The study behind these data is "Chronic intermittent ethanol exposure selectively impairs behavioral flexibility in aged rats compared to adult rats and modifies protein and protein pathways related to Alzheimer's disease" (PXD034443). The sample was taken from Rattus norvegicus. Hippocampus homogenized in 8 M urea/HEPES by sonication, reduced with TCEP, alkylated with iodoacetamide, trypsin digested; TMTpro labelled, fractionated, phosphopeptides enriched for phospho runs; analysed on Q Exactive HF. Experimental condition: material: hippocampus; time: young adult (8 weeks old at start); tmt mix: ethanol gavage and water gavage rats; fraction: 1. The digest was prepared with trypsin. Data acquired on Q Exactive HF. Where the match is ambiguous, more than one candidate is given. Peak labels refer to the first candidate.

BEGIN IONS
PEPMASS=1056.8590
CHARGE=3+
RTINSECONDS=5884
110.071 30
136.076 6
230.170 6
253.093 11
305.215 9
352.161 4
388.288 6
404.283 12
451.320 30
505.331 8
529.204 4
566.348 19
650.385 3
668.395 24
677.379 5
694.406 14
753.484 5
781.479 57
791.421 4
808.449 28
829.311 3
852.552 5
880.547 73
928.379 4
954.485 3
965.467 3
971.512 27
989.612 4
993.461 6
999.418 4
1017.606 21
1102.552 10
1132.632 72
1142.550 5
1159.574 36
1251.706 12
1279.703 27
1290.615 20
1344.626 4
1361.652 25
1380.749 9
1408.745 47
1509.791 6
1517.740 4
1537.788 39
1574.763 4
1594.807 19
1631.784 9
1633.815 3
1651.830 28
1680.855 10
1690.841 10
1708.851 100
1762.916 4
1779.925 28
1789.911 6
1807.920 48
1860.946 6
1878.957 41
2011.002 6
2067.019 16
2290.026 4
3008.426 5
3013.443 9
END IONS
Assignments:
451.320  y1 +K(tmtpro)
566.348  y2 +D
694.406  y3 +Q
808.449  y4 +N
971.512  y5 +Y
1102.552  y6 +M
1159.574  y7 +G
1290.615  y8 +M
1361.652  y9 +A
1517.740  y11 +GV
1574.763  y12 +G
1631.784  y13 +G
404.283  b1 +(tmtpro)-V
505.331  b2 +T
668.395  b3 +Y
781.479  b4 +L
880.547  b5 +V
1017.606  b6 +H
1132.632  b7 +D
1279.703  b8 +F
1408.745  b9 +E
1537.788  b10 +E
1594.807  b11 +G
1651.830  b12 +G
1708.851  b13 +G
1807.920  b14 +V
1878.957  b15 +A
2067.019  b17 +MG
677.379  y3-NH3
791.421  y4-NH3
954.485  y5-NH3
1142.550  y7-NH3
1344.626  y9-NH3
650.385  b3-H2O
1633.815  b12-H2O
1690.841  b13-H2O
1789.911  b14-H2O
1860.946  b15-H2O
753.484  a4
852.552  a5
989.612  a6
1251.706  a8
1380.749  a9
1509.791  a10
1680.855  a13
1779.925  a14
253.093  internal HD
352.161  internal VHD
529.204  internal HDFE
110.071  imm(H)
136.076  imm(Y)
305.215  whole tag
Peptide: (tmtpro)-VTYLVHDFEEGGGVAMGMYNQDK(tmtpro)
Reliability: 99%
Modified residues: a TMTpro tag on the N-terminus and a TMTpro tag on K23; Molecular formula: C128[13C]14H216N30[15N]4O43S2; Mass error: -0.0 ppm; Backbone bonds with an ion: 22 of 22; Measured neutral mass: 3167.555 Da